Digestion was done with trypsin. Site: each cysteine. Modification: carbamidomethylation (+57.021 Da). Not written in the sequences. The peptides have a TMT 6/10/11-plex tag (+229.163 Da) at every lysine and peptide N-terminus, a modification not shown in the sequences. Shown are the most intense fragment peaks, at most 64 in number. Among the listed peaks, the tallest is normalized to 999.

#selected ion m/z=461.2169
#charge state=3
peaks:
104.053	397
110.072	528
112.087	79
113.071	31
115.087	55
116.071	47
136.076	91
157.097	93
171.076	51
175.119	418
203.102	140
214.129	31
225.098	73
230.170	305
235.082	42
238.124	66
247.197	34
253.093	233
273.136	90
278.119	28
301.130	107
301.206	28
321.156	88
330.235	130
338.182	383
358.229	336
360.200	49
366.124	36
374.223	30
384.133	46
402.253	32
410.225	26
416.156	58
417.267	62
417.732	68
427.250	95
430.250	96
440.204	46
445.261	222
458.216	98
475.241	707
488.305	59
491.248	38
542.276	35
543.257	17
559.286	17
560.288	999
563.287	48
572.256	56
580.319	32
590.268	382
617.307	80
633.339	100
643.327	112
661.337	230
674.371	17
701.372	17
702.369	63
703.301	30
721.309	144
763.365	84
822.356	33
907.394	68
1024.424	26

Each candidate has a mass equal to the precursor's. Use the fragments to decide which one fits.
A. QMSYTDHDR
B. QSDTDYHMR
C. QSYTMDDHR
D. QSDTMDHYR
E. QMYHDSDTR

Option D, QSDTMDHYR. The b and y ion matches total 3 for A, 8 for B, 4 for C, 12 for D and 3 for E.

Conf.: confident, 99%
Peak identities: 175.119 is y1, 338.182 is y2, 475.241 is y3, 238.124 is y3^2, 590.268 is y4, 721.309 is y5, 822.356 is y6, 1024.424 is y8, 358.229 is b1, 445.261 is b2, 560.288 is b3, 661.337 is b4, 321.156 is y2-NH3, 458.216 is y3-NH3, 572.256 is y4-H2O, 703.301 is y5-H2O, 427.250 is b2-H2O, 542.276 is b3-H2O, 543.257 is b3-NH3, 643.327 is b4-H2O, 330.235 is a1, 417.267 is a2, 633.339 is a4, 225.098 is int DH-CO, 253.093 is int DH, 273.136 is int HY-CO, 301.130 is int HY, 384.133 is int MDH, 416.156 is int DHY, 104.053 is Imm-M, 110.072 is Imm-H, 112.087 is Imm-R-NH3, 136.076 is Imm-Y, 230.170 is tag ion